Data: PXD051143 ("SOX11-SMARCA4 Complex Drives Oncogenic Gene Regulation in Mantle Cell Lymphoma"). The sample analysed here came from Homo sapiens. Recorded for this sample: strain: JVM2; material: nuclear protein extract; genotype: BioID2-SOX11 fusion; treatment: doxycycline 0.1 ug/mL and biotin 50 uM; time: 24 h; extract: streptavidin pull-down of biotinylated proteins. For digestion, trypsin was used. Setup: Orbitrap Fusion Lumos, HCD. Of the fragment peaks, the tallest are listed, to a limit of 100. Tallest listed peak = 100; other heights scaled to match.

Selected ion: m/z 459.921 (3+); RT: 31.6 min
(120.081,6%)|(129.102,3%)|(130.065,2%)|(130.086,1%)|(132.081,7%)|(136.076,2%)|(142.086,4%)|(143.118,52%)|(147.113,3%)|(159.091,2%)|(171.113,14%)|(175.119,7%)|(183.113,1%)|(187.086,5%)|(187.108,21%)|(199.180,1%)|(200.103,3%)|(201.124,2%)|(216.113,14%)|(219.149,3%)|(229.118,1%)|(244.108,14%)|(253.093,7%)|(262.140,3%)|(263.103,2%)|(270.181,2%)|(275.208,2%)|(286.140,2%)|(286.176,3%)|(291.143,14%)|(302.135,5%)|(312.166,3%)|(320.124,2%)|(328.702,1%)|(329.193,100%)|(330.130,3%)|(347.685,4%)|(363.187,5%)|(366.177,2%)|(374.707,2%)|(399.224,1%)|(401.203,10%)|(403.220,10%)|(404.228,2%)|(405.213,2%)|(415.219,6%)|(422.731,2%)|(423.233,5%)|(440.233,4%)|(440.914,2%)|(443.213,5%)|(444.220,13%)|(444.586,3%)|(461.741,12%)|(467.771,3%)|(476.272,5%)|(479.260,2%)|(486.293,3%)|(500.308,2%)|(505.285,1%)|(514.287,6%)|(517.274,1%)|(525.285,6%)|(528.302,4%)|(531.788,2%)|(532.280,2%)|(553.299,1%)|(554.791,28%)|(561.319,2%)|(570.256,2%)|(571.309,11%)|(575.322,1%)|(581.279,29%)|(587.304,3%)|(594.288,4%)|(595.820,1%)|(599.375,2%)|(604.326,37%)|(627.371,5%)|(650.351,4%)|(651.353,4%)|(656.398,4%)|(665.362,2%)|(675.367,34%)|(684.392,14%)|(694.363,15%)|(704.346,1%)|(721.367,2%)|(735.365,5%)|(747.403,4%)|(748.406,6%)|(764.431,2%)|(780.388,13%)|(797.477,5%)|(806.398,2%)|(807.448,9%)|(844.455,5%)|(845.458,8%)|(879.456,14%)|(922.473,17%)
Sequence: GIVK(+58.01)DIIHDPGR, probability 0.75; or none of these, probability 0.25
Measured neutral mass: 1376.741 Da
Identified fragments: 175.119: y1; 329.193: y3; 444.220: y4; 581.279: y5; 291.143: y5(2+); 694.363: y6; 347.685: y6(2+); 807.448: y7; 404.228: y7(2+); 922.473: y8; 461.741: y8(2+); 554.791: y9(2+); 604.326: y10(2+); 403.220: y10(3+); 440.914: y11(3+); 171.113: b2; 270.181: b3; 571.309: b5; 684.392: b6; 797.477: b7; 467.771: b8(2+); 525.285: b9(2+); 312.166: y3-NH3; 553.299: b5-H2O; 143.118: a2; 656.398: a6; 201.124: DI-CO internal; 229.118: DI internal; 253.093: HD internal; 286.176: VK(+58.01) internal; 302.135: K(+58.01)D internal; 366.177: IHD internal; 401.203: VK(+58.01)D internal; 415.219: K(+58.01)DI internal; 479.260: DIIH internal; 514.287: IVK(+58.01)D internal; 528.302: K(+58.01)DII internal